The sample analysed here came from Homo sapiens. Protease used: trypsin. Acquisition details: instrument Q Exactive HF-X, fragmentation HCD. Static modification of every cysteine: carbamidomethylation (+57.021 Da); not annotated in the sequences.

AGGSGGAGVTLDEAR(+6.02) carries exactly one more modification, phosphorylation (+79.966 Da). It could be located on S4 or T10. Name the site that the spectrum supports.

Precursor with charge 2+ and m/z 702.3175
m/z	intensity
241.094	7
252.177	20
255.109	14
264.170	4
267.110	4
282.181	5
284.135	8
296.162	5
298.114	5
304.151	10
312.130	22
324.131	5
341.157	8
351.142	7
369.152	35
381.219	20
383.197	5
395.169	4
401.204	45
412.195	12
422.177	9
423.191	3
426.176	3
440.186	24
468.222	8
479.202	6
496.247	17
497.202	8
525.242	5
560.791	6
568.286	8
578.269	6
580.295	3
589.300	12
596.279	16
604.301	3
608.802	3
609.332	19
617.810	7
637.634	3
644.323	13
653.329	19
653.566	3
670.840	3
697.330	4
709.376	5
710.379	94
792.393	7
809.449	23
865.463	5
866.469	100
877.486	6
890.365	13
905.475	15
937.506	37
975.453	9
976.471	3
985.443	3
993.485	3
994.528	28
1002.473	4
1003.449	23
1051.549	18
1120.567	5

Take y6 at 710.379, y8 at 866.469 and y9 at 937.506: this evidence fits S4 and not T10. It is on S4, making the peptide AGGS(+79.97)GGAGVTLDEAR(+6.02).

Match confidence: very strong
Fragment assignments: 252.18 (y2); 255.11 (b4-98); 312.13 (b5-98); 369.15 (b6-98); 381.22 (y3); 440.19 (b7-98); 496.25 (y4); 560.79 (y12-98^2); 589.30 (y13-98^2); 596.28 (b9-98); 609.33 (y5); 617.81 (y14-98^2); 653.33 (precursor-98^2); 697.33 (b10-98); 710.38 (y6); 809.45 (y7); 866.47 (y8); 937.51 (y9); 994.53 (y10); 1051.55 (y11); 1120.57 (y12-98)